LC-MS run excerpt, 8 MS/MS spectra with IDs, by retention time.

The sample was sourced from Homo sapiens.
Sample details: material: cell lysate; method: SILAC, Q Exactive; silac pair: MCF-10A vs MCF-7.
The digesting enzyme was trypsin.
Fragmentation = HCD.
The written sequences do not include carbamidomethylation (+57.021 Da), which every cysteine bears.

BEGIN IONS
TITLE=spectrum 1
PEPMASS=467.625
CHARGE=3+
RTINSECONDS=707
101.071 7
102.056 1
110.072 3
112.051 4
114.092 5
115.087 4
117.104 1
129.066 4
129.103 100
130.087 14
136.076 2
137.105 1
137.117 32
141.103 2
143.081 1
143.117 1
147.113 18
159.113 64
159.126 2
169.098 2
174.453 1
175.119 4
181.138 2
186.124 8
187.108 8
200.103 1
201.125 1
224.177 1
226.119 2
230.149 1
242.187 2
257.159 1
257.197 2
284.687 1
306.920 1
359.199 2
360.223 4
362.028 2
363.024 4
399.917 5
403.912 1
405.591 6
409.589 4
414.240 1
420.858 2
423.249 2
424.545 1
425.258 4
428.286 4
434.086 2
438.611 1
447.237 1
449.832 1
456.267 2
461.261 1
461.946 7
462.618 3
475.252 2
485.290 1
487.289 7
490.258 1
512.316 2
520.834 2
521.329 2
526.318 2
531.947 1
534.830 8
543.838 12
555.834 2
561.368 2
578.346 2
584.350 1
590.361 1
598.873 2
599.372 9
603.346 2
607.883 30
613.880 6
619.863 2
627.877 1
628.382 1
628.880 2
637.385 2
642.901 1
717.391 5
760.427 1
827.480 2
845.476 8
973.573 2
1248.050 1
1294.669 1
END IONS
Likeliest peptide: SVKIKKNKDNVK
Assignment confidence: 99%
Competing matches: n/a
Intensity explained: 68%
Annotation:
147.113: y1
360.223: y3
475.252: y4
603.346: y5
717.391: y6
359.199: y6(2+)
845.476: y7
423.249: y7(2+)
973.573: y8
487.289: y8(2+)
543.838: y9(2+)
607.883: y10(2+)
405.591: y10(3+)
438.611: y11(3+)
187.108: b2
428.286: b4
521.329: b9(2+)
578.346: b10(2+)
627.877: b11(2+)
129.103: y1-H2O
130.087: y1-NH3
827.480: y7-H2O
414.240: y7-H2O(2+)
534.830: y9-H2O(2+)
598.873: y10-H2O(2+)
599.372: y10-NH3(2+)
169.098: b2-H2O
512.316: b9-H2O(2+)
159.113: a2
461.946: p-NH3(3+)
242.187: internal KI
257.197: internal KK
628.382: b11(2+) iso1
628.880: b11(2+) iso2

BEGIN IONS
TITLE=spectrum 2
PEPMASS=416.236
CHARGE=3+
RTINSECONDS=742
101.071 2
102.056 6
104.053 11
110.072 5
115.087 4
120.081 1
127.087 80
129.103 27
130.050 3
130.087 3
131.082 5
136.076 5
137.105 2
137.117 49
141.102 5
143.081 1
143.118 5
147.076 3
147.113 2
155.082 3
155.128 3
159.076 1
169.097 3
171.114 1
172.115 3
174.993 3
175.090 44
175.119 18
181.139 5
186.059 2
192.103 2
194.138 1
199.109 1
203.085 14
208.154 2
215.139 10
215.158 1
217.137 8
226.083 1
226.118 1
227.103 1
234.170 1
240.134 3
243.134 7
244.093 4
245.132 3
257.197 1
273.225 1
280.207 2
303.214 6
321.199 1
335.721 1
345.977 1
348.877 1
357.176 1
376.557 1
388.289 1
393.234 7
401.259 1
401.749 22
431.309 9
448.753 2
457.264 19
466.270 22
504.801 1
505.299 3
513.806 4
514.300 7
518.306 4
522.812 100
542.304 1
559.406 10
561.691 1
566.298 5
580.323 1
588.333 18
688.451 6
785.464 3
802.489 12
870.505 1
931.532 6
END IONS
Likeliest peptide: AMLENEKKKR
Assignment confidence: 99%
Competing matches: n/a
Intensity explained: 59%
Annotation:
175.119: y1
303.214: y2
431.309: y3
559.406: y4
280.207: y4(2+)
688.451: y5
802.489: y6
401.749: y6(2+)
931.532: y7
466.270: y7(2+)
522.812: y8(2+)
348.877: y8(3+)
588.333: y9(2+)
203.085: b2
335.721: y5-H2O(2+)
785.464: y6-NH3
393.234: y6-NH3(2+)
457.264: y7-H2O(2+)
513.806: y8-H2O(2+)
514.300: y8-NH3(2+)
175.090: a2
215.139: internal LE-CO
217.137: internal ML-CO
226.083: internal EN-H2O
243.134: internal LE
244.093: internal EN
245.132: internal ML
257.197: internal KK
357.176: internal LEN
102.056: imm. E
104.053: imm. M

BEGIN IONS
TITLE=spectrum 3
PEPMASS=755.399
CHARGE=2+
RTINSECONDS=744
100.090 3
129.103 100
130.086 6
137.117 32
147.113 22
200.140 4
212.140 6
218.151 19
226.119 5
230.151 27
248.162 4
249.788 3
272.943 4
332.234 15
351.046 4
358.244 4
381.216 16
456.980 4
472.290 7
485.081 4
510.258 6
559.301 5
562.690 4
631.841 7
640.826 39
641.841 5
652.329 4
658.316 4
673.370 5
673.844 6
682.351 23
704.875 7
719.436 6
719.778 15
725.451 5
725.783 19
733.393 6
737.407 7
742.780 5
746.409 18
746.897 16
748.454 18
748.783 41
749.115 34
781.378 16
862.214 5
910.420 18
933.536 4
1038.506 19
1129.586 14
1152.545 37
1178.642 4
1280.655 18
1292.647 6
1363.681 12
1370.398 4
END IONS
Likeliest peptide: TKKNKEEAAEYAK
Assignment confidence: 99%
Competing matches: n/a
Intensity explained: 60%
Annotation:
147.113: y1
218.151: y2
381.216: y3
510.258: y4
652.329: y6
781.378: y7
910.420: y8
1038.506: y9
1152.545: y10
1280.655: y11
640.826: y11(2+)
704.875: y12(2+)
230.151: b2
358.244: b3
472.290: b4
1129.586: b10
1292.647: b11
1363.681: b12
682.351: b12(2+)
129.103: y1-H2O
130.086: y1-NH3
200.140: y2-H2O
212.140: b2-H2O
673.844: b12-NH3(2+)
746.897: p-NH3(2+)

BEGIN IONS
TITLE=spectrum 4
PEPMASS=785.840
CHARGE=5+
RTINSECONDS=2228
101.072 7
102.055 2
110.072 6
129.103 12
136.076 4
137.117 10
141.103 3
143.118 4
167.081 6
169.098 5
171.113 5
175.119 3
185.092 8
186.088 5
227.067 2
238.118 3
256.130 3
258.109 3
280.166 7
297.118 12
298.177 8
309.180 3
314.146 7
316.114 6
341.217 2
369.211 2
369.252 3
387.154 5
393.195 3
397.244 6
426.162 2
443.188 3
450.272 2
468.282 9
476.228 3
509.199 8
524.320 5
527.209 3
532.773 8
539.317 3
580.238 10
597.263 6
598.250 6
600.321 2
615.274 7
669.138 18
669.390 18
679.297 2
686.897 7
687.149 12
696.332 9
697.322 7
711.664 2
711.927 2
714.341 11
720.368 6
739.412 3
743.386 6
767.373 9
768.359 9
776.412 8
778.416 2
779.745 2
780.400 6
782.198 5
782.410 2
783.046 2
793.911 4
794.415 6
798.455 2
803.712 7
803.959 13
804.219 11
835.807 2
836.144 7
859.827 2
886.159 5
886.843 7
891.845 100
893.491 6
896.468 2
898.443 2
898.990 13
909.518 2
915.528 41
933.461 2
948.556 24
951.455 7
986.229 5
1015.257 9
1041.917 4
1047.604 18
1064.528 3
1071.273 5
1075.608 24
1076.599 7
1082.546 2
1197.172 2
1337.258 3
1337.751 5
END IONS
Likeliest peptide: QGQETAVAPSLVAPALNKPKKPLTSSSAAPQRPISTQR
Assignment confidence: 90%
Competing matches: n/a
Intensity explained: 64%
Annotation:
175.119: y1
743.386: y14(2+)
793.911: y15(2+)
898.990: y17(2+)
1075.608: y20(2+)
835.807: y23(3+)
1337.258: y25(2+)
891.845: y25(3+)
915.528: y26(3+)
948.556: y27(3+)
986.229: y28(3+)
1015.257: y29(3+)
1047.604: y30(3+)
1071.273: y31(3+)
186.088: b2
314.146: b3
443.188: b4
615.274: b6
714.341: b7
1082.546: b11
297.118: b3-NH3
426.162: b4-NH3
527.209: b5-NH3
597.263: b6-H2O
598.250: b6-NH3
696.332: b7-H2O
697.322: b7-NH3
767.373: b8-H2O
768.359: b8-NH3
951.455: b10-H2O
1064.528: b11-H2O
101.072: a1
141.103: internal AP-CO
143.118: internal AV-CO
167.081: internal PS-H2O
169.098: internal AP
171.113: internal AV
185.092: internal PS
238.118: internal APS-H2O
256.130: internal APS
258.109: internal QE
280.166: internal PSL-H2O
298.177: internal PSL
369.211: internal APSL
397.244: internal PSLV
468.282: internal PSLVA
524.320: internal PALNK
102.055: imm. E
794.415: y15(2+) iso1
836.144: y23(3+) iso1
1337.751: y25(2+) iso1

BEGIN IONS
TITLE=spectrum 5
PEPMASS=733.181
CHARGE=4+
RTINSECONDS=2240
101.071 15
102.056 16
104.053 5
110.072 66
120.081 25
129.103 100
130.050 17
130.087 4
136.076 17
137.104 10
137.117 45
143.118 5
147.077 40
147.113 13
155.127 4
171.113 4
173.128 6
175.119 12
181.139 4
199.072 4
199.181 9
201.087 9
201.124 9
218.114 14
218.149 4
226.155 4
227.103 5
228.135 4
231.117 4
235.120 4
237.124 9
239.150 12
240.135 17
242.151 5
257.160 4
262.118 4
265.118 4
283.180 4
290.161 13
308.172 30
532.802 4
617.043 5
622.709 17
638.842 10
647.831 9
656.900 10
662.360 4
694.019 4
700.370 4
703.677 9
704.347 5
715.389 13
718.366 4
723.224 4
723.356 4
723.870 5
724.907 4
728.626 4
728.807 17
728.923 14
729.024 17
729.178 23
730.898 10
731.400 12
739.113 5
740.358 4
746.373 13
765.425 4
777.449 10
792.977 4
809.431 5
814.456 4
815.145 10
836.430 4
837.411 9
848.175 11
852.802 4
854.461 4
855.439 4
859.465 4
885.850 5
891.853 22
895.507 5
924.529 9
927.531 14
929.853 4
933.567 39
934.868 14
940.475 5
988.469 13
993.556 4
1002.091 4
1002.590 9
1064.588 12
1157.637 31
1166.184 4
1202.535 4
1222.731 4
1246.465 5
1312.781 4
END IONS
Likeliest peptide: KQMVIDVLHPGKATVPKTEIREKLAK
Assignment confidence: 90%
Competing matches: n/a
Intensity explained: 44%
Annotation:
147.113: y1
218.149: y2
1312.781: y11
656.900: y11(2+)
933.567: y17(2+)
622.709: y17(3+)
1002.091: y18(2+)
739.113: y20(3+)
777.449: y21(3+)
815.145: y22(3+)
848.175: y23(3+)
891.853: y24(3+)
257.160: b2
715.389: b6
814.456: b7
927.531: b8
1064.588: b9
532.802: b9(2+)
129.103: y1-H2O
130.087: y1-NH3
201.124: y2-NH3
239.150: b2-H2O
240.135: b2-NH3
728.923: p-NH3(4+)
101.071: imm. Q
102.056: imm. E
104.053: imm. M
110.072: imm. H
729.178: p-NH3(4+) iso1

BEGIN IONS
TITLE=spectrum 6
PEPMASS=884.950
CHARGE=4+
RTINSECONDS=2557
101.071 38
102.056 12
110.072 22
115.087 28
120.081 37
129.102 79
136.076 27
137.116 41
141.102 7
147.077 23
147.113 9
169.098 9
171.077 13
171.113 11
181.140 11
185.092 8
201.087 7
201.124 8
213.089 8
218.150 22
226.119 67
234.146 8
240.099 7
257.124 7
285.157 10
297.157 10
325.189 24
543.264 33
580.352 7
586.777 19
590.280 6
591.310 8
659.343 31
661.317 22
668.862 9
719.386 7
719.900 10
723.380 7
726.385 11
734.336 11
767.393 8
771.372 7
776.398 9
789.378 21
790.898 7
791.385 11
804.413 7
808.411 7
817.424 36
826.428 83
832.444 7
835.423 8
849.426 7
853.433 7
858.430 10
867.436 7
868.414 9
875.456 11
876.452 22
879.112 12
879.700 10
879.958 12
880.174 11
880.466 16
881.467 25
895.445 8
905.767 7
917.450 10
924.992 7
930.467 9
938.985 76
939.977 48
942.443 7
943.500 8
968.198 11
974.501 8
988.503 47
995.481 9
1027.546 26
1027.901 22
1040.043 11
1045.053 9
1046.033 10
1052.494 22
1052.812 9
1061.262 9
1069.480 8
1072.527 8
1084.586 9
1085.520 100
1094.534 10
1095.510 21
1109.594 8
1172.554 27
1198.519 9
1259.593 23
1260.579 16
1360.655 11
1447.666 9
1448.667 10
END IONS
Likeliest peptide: GAFKAFTGEGQKLGSTAPQVLSTSSPAQQAENEAK selected as M+1
Assignment confidence: 90%
Competing matches: n/a
Intensity explained: 57%
Annotation:
147.113: y1
218.150: y2
590.280: y5
661.317: y6
789.378: y7
917.450: y8
1085.520: y10
543.264: y10(2+)
1172.554: y11
586.777: y11(2+)
1259.593: y12
1360.655: y13
1447.666: y14
1072.527: y21(2+)
876.452: y26(3+)
723.380: b7
1094.534: b11
790.898: b16(2+)
826.428: b17(2+)
938.985: b19(2+)
988.503: b20(2+)
659.343: b20(3+)
1045.053: b21(2+)
129.102: y1-H2O
201.124: y2-NH3
771.372: y7-H2O
817.424: b17-H2O(2+)
930.467: b19-NH3(2+)
101.071: a2
141.102: internal AP-CO
169.098: internal AP
171.113: internal LG
185.092: internal SP
201.087: internal AE
226.119: internal PQ
257.124: internal QQ
297.157: internal APQ
325.189: internal PQV
102.056: imm. E
120.081: imm. F
1448.667: y14 iso1

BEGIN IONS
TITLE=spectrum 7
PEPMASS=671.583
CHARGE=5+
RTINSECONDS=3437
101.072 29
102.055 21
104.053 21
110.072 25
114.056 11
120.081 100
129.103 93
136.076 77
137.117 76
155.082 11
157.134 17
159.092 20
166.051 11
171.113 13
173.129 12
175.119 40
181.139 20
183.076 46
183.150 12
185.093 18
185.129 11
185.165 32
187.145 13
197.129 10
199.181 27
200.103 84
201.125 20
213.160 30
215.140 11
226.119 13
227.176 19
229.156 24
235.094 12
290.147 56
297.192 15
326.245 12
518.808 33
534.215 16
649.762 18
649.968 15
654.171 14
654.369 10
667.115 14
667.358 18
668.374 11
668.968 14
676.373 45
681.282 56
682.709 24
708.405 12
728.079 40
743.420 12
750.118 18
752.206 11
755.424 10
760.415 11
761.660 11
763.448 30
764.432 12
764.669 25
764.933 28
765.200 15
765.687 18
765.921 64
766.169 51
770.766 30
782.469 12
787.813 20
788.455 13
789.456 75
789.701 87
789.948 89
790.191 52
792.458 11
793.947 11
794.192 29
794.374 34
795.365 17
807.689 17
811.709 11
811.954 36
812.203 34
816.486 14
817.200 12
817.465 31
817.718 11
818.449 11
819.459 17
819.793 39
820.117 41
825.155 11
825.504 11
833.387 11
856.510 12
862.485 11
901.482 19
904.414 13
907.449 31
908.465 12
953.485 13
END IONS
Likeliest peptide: AQVARPGGDTIFGKIIRKEIPAKIIFEDDR
Assignment confidence: 90%
Competing matches: n/a
Intensity explained: 22%
Annotation:
175.119: y1
290.147: y2
534.215: y4
681.282: y5
794.374: y6
907.449: y7
763.448: y19(3+)
200.103: b2
953.485: b10
816.486: b23(3+)
183.076: b2-NH3
101.072: imm. Q
102.055: imm. E
120.081: imm. F

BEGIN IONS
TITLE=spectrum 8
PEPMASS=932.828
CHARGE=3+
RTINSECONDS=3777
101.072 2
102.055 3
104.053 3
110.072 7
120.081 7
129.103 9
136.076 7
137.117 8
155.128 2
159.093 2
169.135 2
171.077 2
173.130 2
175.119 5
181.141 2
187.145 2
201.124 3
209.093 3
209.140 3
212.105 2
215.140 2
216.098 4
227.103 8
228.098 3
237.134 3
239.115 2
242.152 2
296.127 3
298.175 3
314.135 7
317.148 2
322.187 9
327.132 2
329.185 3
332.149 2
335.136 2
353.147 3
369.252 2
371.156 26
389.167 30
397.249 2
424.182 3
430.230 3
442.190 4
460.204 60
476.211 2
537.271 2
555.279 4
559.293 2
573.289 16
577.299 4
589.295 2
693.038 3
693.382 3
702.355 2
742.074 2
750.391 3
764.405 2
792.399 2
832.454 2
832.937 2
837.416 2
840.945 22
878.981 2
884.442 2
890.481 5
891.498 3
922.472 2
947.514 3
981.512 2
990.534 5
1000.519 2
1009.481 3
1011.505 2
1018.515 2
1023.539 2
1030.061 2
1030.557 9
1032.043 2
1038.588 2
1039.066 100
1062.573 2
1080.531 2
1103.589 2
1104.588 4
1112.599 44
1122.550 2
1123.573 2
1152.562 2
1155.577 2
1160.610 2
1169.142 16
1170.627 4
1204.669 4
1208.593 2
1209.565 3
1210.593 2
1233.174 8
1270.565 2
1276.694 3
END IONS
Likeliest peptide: [Acetyl]-TTSGALFPSLVPGSRGASNKYLVEFR
Assignment confidence: 90%
Competing matches: n/a
Intensity explained: 72%
Annotation:
175.119: y1
322.187: y2
840.945: y15(2+)
890.481: y16(2+)
990.534: y18(2+)
1039.066: y19(2+)
1112.599: y20(2+)
1169.142: y21(2+)
1204.669: y22(2+)
1233.174: y23(2+)
1276.694: y24(2+)
332.149: b3
389.167: b4
460.204: b5
573.289: b6
1030.061: y19-H2O(2+)
1030.557: y19-NH3(2+)
1103.589: y20-H2O(2+)
227.103: b2-H2O
314.135: b3-H2O
371.156: b4-H2O
442.190: b5-H2O
555.279: b6-H2O
173.130: internal SL-CO
201.124: internal SL
216.098: internal SGA
242.152: internal GAL
298.175: internal PSL
317.148: internal TSGA
329.185: internal SGAL
102.055: imm. E
120.081: imm. F
136.076: imm. Y